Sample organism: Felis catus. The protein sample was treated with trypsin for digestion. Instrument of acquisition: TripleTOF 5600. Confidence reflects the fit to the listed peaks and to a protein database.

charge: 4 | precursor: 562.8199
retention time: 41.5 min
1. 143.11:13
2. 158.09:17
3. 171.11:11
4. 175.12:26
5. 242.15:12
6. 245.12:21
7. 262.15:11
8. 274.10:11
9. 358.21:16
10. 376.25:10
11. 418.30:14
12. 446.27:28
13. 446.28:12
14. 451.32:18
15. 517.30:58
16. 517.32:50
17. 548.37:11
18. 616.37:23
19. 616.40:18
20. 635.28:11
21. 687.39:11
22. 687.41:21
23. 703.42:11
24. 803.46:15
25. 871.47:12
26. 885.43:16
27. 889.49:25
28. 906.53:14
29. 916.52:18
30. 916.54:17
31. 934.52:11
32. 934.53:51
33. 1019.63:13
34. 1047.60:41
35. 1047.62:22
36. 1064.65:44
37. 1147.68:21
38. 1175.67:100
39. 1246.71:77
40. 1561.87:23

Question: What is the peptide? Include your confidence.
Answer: [iTRAQ8plex]-RLEGSSLQALSDAVAALSR 99%

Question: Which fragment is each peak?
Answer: 158.09 is y1-NH3, 171.11 is AV internal, 175.12 is y1, 242.15 is LQ internal, 245.12 is y2-NH3, 262.15 is y2, 274.10 is EGS internal, 358.21 is y3-NH3, 446.27 is y4, 517.30 is y5, 616.37 is y6, 687.41 is y7, 871.47 is y9-H2O, 906.53 is a6, 916.52 is b6-H2O, 934.53 is b6, 1047.62 is b7, 1147.68 is a8, 1175.67 is b8, 1246.71 is b9, 1561.87 is b12

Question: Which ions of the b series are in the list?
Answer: b6, b7, b8, b9 and b12.

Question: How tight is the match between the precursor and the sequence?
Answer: Error in ppm: +0.7 (calculated m/z 562.8195).

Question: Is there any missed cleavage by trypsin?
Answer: The missed-cleavage count is 1, with no cut after R1.

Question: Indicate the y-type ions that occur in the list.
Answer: y1, y2, y4, y5, y6 and y7.